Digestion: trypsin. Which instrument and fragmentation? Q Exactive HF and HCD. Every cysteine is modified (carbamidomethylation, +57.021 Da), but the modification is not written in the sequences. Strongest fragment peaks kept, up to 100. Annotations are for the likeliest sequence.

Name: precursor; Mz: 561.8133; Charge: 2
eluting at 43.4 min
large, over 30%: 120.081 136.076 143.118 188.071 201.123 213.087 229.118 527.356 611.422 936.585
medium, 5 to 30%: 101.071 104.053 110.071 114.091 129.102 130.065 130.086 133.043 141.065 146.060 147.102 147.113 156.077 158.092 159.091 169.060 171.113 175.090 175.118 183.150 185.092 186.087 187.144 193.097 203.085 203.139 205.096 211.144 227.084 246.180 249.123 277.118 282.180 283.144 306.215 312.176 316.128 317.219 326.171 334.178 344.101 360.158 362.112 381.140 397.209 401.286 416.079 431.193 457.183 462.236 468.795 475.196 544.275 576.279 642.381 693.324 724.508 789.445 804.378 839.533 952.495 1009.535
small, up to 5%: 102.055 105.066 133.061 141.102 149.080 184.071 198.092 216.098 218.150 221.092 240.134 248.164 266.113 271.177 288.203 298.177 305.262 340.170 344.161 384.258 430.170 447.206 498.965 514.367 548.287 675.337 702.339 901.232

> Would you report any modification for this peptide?
No modifications to list.

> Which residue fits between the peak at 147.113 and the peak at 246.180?
Delta = 99.067; match: valine (V) (residue mass 99.068).

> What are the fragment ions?
ion	m/z
imm Y	136.076
imm F	120.081
a2	143.118
y5	527.356
y9	1009.535
internal-DPI	326.171
internal-FDP	360.158
b2	171.113
y7	789.445
y1	147.113
y3	317.219
b3	334.178
internal-PIA	282.180
y6	642.381
internal-DPIA	397.209
y2	246.180
y1-17	130.086
y1-18	129.102
b6	693.324

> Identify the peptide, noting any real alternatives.
IGYFDPIAVK - confident, 99%

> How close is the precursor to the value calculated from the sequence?
Calculated m/z 561.8133 implies an error of 0.0 ppm.

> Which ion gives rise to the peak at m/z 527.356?
The ion y5 gives the peak at m/z 527.356; it corresponds to the last 5 residues (PIAVK), charge 1+.

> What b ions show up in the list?
b2, b3 and b6.

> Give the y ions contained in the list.
y1, y2, y3, y5, y6, y7 and y9.